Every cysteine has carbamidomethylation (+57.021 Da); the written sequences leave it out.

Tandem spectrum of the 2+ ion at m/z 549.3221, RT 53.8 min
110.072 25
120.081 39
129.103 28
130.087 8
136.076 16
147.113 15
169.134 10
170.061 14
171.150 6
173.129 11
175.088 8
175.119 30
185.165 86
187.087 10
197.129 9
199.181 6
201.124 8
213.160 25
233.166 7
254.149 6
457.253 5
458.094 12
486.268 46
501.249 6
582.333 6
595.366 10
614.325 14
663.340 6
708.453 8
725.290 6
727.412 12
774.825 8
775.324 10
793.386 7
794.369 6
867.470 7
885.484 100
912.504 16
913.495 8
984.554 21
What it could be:
1. IVGTLLYYR [confident]
Modified residues: none; Matched intensity: 47%; Bond coverage: 6 of 8; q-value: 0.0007
Ions assigned: 136.076: imm Y; 175.119: y1; 185.165: a2; 213.160: b2; 501.249: y3; 614.325: y4; 727.412: y5; 867.470: y7-H2O; 885.484: y7; 984.554: y8

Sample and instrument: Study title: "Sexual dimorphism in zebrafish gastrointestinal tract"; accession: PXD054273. Sample: Danio rerio. Sample details: material: gastrointestinal tract. Proteolysis was carried out with trypsin. Instrument: Q Exactive HF; fragmentation: HCD.